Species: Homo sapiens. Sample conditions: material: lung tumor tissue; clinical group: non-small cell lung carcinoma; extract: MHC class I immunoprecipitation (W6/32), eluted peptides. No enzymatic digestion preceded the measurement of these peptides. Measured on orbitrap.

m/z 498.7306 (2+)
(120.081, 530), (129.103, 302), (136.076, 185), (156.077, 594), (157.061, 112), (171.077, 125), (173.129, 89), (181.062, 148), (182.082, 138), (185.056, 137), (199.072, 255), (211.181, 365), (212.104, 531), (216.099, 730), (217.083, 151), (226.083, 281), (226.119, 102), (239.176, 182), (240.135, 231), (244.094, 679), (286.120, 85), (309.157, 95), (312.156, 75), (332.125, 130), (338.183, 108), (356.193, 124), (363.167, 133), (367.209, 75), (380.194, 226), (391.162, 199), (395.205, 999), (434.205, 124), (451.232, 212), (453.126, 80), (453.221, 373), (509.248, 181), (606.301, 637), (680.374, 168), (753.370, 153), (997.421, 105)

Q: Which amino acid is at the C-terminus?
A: H (histidine).

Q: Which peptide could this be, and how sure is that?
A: NEFPNPAAH
Confidence: very high
Other contenders: nothing close

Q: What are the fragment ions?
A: 120.081 = imm F, 156.077 = y1, 212.104 = int(PN), 216.099 = a2, 226.083 = b2-H2O, 240.135 = int(PAA), 244.094 = b2, 309.157 = int(PNP), 363.167 = a3, 380.194 = int(PNPA), 391.162 = b3, 395.205 = y4, 451.232 = int(PNPAA), 509.248 = y5, 606.301 = y6, 753.370 = y7